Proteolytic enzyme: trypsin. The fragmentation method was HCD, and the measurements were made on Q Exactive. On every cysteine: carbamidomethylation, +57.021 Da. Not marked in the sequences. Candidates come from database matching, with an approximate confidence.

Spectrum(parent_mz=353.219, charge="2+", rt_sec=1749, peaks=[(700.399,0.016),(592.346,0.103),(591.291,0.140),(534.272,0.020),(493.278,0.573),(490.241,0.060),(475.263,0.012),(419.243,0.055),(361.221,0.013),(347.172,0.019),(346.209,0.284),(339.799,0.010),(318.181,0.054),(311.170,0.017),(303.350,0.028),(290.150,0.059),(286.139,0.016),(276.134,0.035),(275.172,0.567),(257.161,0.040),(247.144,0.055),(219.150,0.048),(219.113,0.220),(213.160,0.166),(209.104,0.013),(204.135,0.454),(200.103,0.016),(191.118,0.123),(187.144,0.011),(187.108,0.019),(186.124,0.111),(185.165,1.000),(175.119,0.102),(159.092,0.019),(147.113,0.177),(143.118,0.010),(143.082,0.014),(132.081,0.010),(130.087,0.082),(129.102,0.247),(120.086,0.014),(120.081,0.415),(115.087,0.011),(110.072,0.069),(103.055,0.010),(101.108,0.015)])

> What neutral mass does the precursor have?
From (m/z − 1.00728) × 2 we get 704.423 Da.

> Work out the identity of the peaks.
147.113 -> y1 +K; 204.135 -> y2 +G; 275.172 -> y3 +A; 346.209 -> y4 +A; 493.278 -> y5 +F; 247.144 -> y5++; 592.346 -> y6 +V; 213.160 -> b2 +LV; 129.102 -> y1-H2O; 130.087 -> y1-NH3; 186.124 -> y2-H2O; 187.108 -> y2-NH3; 257.161 -> y3-H2O; 185.165 -> a2; 115.087 -> int(AA-CO); 143.082 -> int(AA); 191.118 -> int(FA-CO); 200.103 -> int(AAG); 219.113 -> int(FA); 290.150 -> int(FAA); 318.181 -> int(VFA); 347.172 -> int(FAAG); 101.108 -> imm K; 120.081 -> imm F

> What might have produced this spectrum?
LVFAAGK (99%)

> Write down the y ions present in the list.
y1, y2, y3, y4, y5 and y6.

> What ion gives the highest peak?
m/z 185.165 is identified as a2, representing the first 2 residues (LV), charge 1+, minus CO.

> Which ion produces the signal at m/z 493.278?
m/z 493.278 is labelled y5, which refers to the last 5 residues (FAAGK), charge 1+.